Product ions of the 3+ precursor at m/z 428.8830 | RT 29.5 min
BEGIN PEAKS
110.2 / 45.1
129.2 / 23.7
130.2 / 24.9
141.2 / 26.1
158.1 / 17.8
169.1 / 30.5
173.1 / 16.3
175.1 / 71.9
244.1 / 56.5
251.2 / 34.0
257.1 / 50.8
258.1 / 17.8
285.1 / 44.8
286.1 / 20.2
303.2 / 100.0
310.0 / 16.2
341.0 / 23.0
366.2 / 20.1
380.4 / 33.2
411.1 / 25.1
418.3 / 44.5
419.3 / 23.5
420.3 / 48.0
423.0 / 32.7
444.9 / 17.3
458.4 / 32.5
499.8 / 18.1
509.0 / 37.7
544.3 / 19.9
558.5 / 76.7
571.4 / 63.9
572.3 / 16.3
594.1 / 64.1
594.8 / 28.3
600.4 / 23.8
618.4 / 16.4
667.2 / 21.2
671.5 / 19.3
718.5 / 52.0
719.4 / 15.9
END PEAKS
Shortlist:
1. HLDWDTVDKR (prob. 0.99)
PTMs: none
Theoretical neutral mass: 1283.6258 Da
Explained intensity: 34%
Cleavages seen: 6 of 9
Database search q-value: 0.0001
Neutral mass: 1283.627 Da
Stretches of unproven order: H1-L2, W4-D5, T6-V7
Assigned peaks: 110.2 is imm H, 158.1 is y1-NH3, 175.1 is y1, 251.2 is b2, 285.1 is y2-H2O, 303.2 is y2, 310.0 is y5++, 366.2 is b3, 418.3 is y3, 423.0 is precursor-H2O+++, 618.4 is y5, 667.2 is b5

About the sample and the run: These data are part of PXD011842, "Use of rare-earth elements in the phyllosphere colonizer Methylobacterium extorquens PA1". Taxon: Methylorubrum extorquens PA1. Recorded for this sample: strain: PA1; material: bacterial cells; setting: in planta (Arabidopsis thaliana phyllosphere). The peptides come from proteins digested with trypsin. The fragmentation method was HCD, and the measurements were made on Orbitrap Fusion. Expect fragment mass errors of up to 0.5 m/z.